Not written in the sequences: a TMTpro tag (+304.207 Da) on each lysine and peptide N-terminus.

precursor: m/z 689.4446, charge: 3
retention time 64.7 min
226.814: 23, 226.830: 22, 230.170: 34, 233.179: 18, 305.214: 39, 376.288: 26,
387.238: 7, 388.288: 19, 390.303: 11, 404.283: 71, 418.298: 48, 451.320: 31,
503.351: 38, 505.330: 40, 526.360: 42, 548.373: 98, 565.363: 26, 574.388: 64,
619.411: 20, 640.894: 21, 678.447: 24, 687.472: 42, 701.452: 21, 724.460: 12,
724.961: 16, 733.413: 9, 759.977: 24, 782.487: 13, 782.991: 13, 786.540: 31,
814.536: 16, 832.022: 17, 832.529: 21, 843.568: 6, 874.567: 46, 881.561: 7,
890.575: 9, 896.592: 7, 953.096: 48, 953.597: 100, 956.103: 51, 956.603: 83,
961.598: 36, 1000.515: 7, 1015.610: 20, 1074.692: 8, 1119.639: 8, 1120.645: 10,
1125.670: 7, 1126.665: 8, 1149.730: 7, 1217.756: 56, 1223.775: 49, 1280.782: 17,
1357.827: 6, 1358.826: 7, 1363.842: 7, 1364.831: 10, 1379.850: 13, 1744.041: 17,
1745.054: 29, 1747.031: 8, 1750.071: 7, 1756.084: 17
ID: VVAIVGGDKAPK (0.99)
Modifications: only the fixed ones
Monoisotopic mass: 2065.3081 Da
Bond coverage: 10 of 11
Protein: Phosphate-binding protein (pstS, Q6MMH3)
Position in protein: 220-231
Annotated peaks: 305.214 (cleaved tag); 376.288 (a1); 404.283 (b1); 451.320 (y1); 503.351 (b2); 526.360 (y4++); 548.373 (y2); 574.388 (b3); 619.411 (y3); 640.894 (y7++); 687.472 (b4); 724.460 (b9++); 724.961 (b9++ M+1); 759.977 (b10++); 782.487 (y10++); 782.991 (y10++ M+1); 786.540 (b5); 832.022 (y11++); 832.529 (y11++ M+1); 843.568 (b6); 1015.610 (b8); 1280.782 (y7); 1379.850 (y8)
Probable second peptide in the scan: LSPVLNK [z=2] - 505.330 (b2); 565.363 (y2); 678.447 (y3); 701.452 (b4); 814.536 (b5); 874.567 (y5); 961.598 (y6)

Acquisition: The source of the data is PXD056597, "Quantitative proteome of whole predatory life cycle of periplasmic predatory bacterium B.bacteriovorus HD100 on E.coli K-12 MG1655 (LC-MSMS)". The analysed material came from Bdellovibrio bacteriovorus HD100. The sample: strain: HD100 and K-12 MG1655; material: cell pellet; genotype: wild type; medium: Ca/HEPES buffer. The digestion used trypsin. Which instrument? Orbitrap Fusion Lumos.